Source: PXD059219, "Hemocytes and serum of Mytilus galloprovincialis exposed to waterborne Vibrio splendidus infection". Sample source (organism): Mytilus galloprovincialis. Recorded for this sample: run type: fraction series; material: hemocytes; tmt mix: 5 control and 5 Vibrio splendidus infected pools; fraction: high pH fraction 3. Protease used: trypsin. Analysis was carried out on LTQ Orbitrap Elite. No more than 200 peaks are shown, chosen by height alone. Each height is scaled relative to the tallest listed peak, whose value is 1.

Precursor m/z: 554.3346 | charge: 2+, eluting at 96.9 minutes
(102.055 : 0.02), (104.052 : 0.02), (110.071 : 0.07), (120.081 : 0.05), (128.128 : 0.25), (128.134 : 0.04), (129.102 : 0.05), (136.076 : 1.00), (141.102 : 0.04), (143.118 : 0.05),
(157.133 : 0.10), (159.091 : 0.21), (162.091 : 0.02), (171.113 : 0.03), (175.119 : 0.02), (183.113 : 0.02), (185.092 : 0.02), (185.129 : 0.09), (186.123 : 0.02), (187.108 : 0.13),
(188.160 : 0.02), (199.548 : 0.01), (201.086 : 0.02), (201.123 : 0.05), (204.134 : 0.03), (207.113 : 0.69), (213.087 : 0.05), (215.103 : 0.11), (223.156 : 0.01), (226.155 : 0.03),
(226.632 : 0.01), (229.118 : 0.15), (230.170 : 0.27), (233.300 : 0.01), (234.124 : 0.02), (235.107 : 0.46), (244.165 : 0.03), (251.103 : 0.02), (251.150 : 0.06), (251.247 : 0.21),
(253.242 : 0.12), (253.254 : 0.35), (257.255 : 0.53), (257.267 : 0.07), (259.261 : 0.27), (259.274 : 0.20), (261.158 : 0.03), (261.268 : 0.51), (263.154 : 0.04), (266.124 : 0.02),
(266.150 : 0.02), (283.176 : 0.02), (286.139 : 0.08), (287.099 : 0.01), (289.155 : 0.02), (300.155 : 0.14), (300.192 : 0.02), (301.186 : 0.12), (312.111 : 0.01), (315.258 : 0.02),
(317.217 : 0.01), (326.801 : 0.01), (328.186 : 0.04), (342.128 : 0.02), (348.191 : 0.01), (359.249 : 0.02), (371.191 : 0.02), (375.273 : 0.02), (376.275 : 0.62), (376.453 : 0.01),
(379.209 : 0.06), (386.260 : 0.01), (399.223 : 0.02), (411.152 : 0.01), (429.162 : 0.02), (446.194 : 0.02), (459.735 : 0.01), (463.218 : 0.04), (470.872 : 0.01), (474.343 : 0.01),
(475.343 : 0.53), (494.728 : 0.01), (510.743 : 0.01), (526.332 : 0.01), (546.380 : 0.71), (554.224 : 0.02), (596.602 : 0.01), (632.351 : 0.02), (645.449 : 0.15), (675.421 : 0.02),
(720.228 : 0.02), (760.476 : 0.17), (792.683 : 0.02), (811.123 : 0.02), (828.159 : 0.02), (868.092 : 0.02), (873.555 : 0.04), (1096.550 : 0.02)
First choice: YALDVAVK[TMT6plex]
P(correct): 0.99
Chemical formula: C49[13C]4H87N10[15N]O14
Theoretical neutral mass: 1106.6539 Da
Mass error: +0.7 ppm
Bonds covered: 6 of 7
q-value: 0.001
Peak assignments:
y1: 376.275
y2: 475.343
y3: 546.380
y4: 645.449
y5: 760.476
y6: 873.555
b2: 235.107
b3: 348.191
b4: 463.218
y1-NH3: 359.249
a2: 207.113
int VA-CO: 143.118
int AL-CO: 157.133
int VA: 171.113
int AL: 185.129
int DV-CO: 187.108
int LD-CO: 201.123
int DV: 215.103
int LD: 229.118
int DVA: 286.139
int ALD: 300.155
int LDV: 328.186
int ALDV: 399.223
Imm-Y: 136.076
intact tag: 230.170
reporter: 128.128
reporter: 128.134